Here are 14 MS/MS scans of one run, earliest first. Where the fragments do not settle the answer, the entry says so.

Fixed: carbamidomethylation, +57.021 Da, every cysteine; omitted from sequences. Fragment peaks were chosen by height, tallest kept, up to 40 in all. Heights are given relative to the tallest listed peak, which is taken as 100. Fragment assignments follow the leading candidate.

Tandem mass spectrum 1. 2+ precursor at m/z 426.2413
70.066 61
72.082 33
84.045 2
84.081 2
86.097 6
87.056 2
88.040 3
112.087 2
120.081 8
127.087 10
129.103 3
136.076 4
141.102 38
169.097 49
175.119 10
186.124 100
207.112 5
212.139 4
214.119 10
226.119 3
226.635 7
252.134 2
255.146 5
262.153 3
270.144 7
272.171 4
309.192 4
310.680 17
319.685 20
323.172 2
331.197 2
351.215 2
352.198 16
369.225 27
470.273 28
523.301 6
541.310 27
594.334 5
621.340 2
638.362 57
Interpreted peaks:
ion	m/z
y1 +R	175.12
y2 +P	272.17
y3 +P	369.23
y4 +T	470.27
y5 +A	541.31
y6 +P	638.36
y6(2+)	319.69
b2 +NV	214.12
y2-NH3	255.15
y3-H2O	351.22
y3-NH3	352.20
y4-H2O(2+)	226.64
y5-H2O	523.30
y5-H2O(2+)	262.15
y6-NH3	621.34
y6-H2O(2+)	310.68
a1	87.06
a2	186.12
internal PA-CO	141.10
internal PA	169.10
internal PAT-H2O	252.13
internal PAT	270.14
imm P	70.07
imm V	72.08
imm R-NH3	112.09
Top candidate: NVPATPPR, probability 99%
Chemical formula: C37H62N12O11; Mass error: +2.3 ppm; Matched intensity: 90%

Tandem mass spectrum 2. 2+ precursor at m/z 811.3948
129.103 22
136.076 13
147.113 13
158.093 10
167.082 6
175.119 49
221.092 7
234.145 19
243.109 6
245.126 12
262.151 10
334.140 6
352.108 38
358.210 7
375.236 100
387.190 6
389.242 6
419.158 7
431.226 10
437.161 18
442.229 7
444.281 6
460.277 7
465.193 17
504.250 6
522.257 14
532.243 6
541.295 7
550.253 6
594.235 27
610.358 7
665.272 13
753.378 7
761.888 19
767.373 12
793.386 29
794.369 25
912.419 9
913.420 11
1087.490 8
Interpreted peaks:
ion	m/z
y1 +K	147.11
y2 +S	234.15
y1-H2O	129.10
y7-NH3(2+)	387.19
Top candidate: SSNQSTLNNSNQLSK, probability 60%

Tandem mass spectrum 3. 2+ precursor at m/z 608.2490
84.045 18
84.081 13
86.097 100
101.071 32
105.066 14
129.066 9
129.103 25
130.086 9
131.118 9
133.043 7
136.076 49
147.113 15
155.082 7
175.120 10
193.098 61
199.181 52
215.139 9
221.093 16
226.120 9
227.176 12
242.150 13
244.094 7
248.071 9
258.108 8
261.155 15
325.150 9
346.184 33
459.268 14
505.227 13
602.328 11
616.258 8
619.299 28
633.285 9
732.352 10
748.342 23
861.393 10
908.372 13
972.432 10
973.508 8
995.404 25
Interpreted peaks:
ion	m/z
y1 +R	175.12
y4 +GGG	346.18
y5 +L	459.27
y6 +C	619.30
y7 +E	748.34
y8 +C	908.37
y9 +S	995.40
b2 +GY	221.09
a2	193.10
internal SC	248.07
imm E-H2O	84.05
imm L/I	86.10
imm C(cam)	133.04
imm Y	136.08
Top candidate: GYSCECLGGGR, probability 99%
Chemical formula: C47H74N16O18S2; Mass error: +2.1 ppm; Matched intensity: 54%

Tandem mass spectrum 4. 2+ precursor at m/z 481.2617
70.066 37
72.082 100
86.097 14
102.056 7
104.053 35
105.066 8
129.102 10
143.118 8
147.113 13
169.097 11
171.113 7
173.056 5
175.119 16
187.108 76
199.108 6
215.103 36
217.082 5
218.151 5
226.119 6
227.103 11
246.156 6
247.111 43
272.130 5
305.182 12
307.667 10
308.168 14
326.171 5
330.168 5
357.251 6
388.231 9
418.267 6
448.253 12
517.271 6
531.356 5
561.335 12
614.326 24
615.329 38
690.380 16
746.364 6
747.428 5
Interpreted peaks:
ion	m/z
y1 +K	147.11
y2 +A	218.15
y3 +S	305.18
y4 +L	418.27
y5 +I	531.36
y7 +SE	747.43
b2 +VD	215.10
y1-H2O	129.10
a2	187.11
internal SE	217.08
internal SEI	330.17
imm V	72.08
imm L/I	86.10
imm E	102.06
Top candidate: VDSEILSAK, probability 99%
Chemical formula: C41H72N10O16; Mass error: -4.1 ppm; Matched intensity: 45%

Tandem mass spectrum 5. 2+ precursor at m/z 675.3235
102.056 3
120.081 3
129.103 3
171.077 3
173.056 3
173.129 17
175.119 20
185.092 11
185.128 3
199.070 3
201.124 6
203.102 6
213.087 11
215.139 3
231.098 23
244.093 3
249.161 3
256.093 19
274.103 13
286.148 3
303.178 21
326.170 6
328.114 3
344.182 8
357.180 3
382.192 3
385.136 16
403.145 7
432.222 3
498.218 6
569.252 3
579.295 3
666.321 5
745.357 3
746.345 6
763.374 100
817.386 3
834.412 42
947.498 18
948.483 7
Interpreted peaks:
ion	m/z
y1 +R	175.12
y2 +Q	303.18
y3 +E	432.22
y4 +F	579.30
y5 +S	666.32
y6 +P	763.37
y6(2+)	382.19
y7 +A	834.41
y8 +L	947.50
b2 +GD	173.06
b3 +T	274.10
b4 +E	403.15
y2-NH3	286.15
y6-H2O	745.36
y6-NH3	746.35
y7-NH3	817.39
b3-H2O	256.09
b4-H2O	385.14
b5-H2O	498.22
b6-H2O	569.25
internal PS	185.09
internal LA	185.13
internal TE-CO	203.10
internal TE-H2O	213.09
internal TE	231.10
internal TEL-H2O	326.17
internal TEL	344.18
imm E	102.06
imm F	120.08
Top candidate: GDTELAPSFEQR, probability 99%
Chemical formula: C57H88N16O22; Mass error: +4.8 ppm; Matched intensity: 88%

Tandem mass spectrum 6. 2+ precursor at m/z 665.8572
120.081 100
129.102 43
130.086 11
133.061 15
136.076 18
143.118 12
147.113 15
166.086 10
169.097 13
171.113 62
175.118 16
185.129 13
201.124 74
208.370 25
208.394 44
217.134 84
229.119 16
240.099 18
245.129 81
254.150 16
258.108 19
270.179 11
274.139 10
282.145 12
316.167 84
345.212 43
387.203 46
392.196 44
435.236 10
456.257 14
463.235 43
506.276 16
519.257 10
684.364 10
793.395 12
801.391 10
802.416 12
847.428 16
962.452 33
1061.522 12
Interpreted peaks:
ion	m/z
y1 +R	175.12
y4 +PSP	456.26
y6 +VE	684.36
y7 +Y	847.43
y8 +D	962.45
y9 +V	1061.52
b2 +VA	171.11
b3 +V	270.18
a2	143.12
imm Y	136.08
Top candidate: VAVVDYVEPSPR, probability 99%
Chemical formula: C60H95N15O19; Mass error: +5.2 ppm; Matched intensity: 18%

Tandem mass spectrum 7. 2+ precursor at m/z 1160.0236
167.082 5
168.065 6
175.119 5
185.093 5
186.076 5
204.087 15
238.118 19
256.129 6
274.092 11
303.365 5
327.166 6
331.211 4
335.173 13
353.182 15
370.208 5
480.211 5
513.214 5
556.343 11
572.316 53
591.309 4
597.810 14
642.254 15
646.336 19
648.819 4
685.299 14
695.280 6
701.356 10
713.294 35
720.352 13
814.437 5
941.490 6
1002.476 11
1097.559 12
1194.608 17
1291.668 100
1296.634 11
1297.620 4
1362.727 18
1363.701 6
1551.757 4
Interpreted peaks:
ion	m/z
y1 +R	175.12
y3 +GV	331.21
y6 +PGS	572.32
y7 +E	701.36
y8 +I	814.44
y11 +PGE	1097.56
y12 +P	1194.61
y12(2+)	597.81
y13 +P	1291.67
y13(2+)	646.34
y20(2+)	1002.48
internal GPT-H2O	238.12
internal GPT	256.13
internal PGPT	353.18
internal PGPTC	513.21
internal PGPTCE	642.25
Top candidate: [Acetyl]-SGEPGPTCEAPPPGEIEPGSGVR, probability 90%
Chemical formula: C97H151N27O37S; Mass error: -6.8 ppm; Matched intensity: 59%

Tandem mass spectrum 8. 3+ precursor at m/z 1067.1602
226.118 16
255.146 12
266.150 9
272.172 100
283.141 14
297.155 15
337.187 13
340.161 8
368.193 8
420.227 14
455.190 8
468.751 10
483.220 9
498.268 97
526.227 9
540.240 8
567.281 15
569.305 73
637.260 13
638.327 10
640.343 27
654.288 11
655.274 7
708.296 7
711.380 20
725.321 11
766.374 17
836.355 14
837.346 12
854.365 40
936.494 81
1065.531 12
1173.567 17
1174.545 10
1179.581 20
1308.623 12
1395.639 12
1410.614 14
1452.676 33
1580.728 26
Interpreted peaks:
ion	m/z
y2 +PR	272.17
y4 +PE	498.27
y5 +A	569.31
y6 +A	640.34
y7 +A	711.38
y8(2+) +Q	420.23
y9 +P	936.49
y9(2+)	468.75
y10 +E	1065.53
y11 +N	1179.58
y12 +E	1308.62
y13 +S	1395.64
y14 +G	1452.68
y16 +GA	1580.73
y24(2+)	1173.57
b6	526.23
b7 +Q	654.29
b8 +A	725.32
b9 +E	854.37
y2-NH3	255.15
b7-NH3	637.26
b8-NH3	708.30
b9-H2O	836.36
b9-NH3	837.35
internal PQ	226.12
internal PPA	266.15
internal PGQ	283.14
internal PQA	297.16
internal PPAA	337.19
internal GPGQ	340.16
internal PQAA	368.19
internal PGQAE	483.22
internal PPAATE	567.28
Top candidate: AQDGPGQAEPPAATEAQGAGSENEPQAAAPEPR, probability 99%
Chemical formula: C131H203N41O53; Mass error: +4.3 ppm; Matched intensity: 91%

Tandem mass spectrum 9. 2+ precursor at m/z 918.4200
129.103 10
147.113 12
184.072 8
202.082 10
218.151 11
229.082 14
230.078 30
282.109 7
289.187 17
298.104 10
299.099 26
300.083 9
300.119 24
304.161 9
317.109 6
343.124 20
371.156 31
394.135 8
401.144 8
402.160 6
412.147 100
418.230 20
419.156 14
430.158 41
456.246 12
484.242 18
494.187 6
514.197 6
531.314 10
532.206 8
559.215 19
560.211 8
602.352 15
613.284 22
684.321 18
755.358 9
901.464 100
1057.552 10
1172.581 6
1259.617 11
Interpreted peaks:
ion	m/z
y1 +K	147.11
y2 +A	218.15
y3 +A	289.19
y4 +E	418.23
y5 +L	531.31
y6 +A	602.35
y9 +PSD	901.46
y11 +GV	1057.55
y12 +D	1172.58
y13 +S	1259.62
b2 +[Acetyl]-AD	229.08
b3 +N	343.12
b4 +S	430.16
y1-H2O	129.10
b4-H2O	412.15
b5-H2O	559.22
a4	402.16
internal NS-H2O	184.07
internal NS	202.08
internal DN	230.08
internal PSD-H2O	282.11
internal DNS-H2O	299.10
internal PSD	300.12
internal DNS	317.11
internal PSDA	371.16
internal PSDAL	484.24
internal PSDALE	613.28
Top candidate: [Acetyl]-ADNSFSDGVPSDALEAAK, probability 99%
Chemical formula: C77H118N20O32; Mass error: +1.8 ppm; Matched intensity: 83%

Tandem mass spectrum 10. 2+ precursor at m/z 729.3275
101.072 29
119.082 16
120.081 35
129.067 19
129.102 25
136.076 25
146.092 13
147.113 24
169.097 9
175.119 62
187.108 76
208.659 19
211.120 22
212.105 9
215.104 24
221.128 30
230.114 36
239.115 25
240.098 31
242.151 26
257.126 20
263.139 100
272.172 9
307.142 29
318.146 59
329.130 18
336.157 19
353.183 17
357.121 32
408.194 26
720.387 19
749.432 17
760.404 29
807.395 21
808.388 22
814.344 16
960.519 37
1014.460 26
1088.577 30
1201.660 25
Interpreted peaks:
ion	m/z
y1 +K	147.11
y2 +C	307.14
y3 +T	408.19
y6 +ENY	814.34
y8 +SL	1014.46
b2 +DV	215.10
y1-H2O	129.10
a2	187.11
imm Q	101.07
imm Y	136.08
Top candidate: DVTQSLENYTCK, probability 99%
Chemical formula: C60H96N16O24S; Mass error: -6.8 ppm; Matched intensity: 27%

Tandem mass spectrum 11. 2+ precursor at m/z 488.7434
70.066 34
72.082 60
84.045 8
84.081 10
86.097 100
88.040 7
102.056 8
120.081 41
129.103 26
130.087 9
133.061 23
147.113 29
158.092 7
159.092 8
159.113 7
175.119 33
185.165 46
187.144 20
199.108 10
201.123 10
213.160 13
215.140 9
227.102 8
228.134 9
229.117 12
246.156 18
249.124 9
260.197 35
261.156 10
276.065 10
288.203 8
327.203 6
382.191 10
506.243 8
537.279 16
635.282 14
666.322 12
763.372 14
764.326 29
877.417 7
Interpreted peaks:
ion	m/z
y1 +R	175.12
y2 +A	246.16
y4 +ME	506.24
y5 +E	635.28
y6 +E	764.33
y7 +L	877.42
b2 +VL	213.16
y1-NH3	158.09
a2	185.17
imm V	72.08
imm E-H2O	84.05
imm L/I	86.10
imm E	102.06
Top candidate: VLEEMEAR, probability 99%
Chemical formula: C40H69N11O15S; Mass error: +2.8 ppm; Matched intensity: 47%

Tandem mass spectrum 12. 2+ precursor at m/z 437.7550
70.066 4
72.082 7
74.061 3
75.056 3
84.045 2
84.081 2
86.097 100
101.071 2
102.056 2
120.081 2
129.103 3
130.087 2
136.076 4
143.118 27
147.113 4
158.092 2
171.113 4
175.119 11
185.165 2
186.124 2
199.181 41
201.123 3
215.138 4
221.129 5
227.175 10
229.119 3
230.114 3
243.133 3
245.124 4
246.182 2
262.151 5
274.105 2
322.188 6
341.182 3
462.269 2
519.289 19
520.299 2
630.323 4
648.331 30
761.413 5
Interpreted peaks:
ion	m/z
y1 +R	175.12
y2 +S	262.15
y4 +SI	462.27
y5 +G	519.29
y6 +E	648.33
y7 +L	761.41
b2 +LL	227.18
y1-NH3	158.09
y2-NH3	245.12
y6-H2O	630.32
a2	199.18
internal SI	201.12
internal LE-CO	215.14
internal LE	243.13
internal EGS	274.11
imm E-H2O	84.05
imm L/I	86.10
imm E	102.06
Top candidate: LLEGSISR, probability 99%
Chemical formula: C37H67N11O13; Mass error: +4.0 ppm; Matched intensity: 73%

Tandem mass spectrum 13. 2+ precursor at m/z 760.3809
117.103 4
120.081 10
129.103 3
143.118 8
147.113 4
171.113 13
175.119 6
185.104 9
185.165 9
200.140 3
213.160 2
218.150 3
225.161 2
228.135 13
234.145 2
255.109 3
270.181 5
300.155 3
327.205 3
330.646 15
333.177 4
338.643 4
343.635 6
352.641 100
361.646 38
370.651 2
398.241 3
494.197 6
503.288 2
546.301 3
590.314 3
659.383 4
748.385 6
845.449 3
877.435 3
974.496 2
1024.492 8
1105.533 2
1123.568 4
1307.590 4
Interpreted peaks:
ion	m/z
y1 +R	175.12
y5	546.30
y6 +I	659.38
y8 +AD	845.45
y9 +E	974.50
y10 +M	1105.53
y12 +SD	1307.59
b2 +VI	213.16
a2	185.17
Top candidate: VISDMEADIGSNLR, probability 90%
Chemical formula: C62H106N18O24S; Mass error: +8.2 ppm; Matched intensity: 11%
Another precursor seems to contribute: AVVQVFEGTSGIDAK (2+), giving y1 147.11, b2 171.11, y2 218.15, b3 270.18, y3 333.18, b4 398.24, y6 590.31, y8 748.39, y10 1024.49, y11 1123.57

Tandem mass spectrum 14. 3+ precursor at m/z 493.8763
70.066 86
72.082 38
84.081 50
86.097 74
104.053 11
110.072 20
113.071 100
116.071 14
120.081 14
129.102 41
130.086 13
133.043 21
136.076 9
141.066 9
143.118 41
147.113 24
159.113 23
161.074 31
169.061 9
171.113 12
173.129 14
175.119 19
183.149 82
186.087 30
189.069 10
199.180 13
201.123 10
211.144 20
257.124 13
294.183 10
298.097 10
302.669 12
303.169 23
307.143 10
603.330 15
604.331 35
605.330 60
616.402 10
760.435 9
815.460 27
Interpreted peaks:
ion	m/z
y1 +K	147.11
y2 +C	307.14
b2 +GM	189.07
y1-H2O	129.10
y1-NH3	130.09
a2	161.07
imm V	72.08
imm K-NH3	84.08
imm M	104.05
imm H	110.07
imm C(cam)	133.04
Top candidate: GMSVCHQTGNTCK, probability 90%
Chemical formula: C56H94N20O21S3; Mass error: +0.4 ppm; Matched intensity: 25%

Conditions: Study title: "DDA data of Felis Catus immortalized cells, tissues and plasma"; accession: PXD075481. The sample was obtained from Felis catus. Recorded for this sample: material: brain tissue; health: healthy. The proteins underwent trypsin digestion. Acquisition details: instrument Q Exactive HF, fragmentation HCD.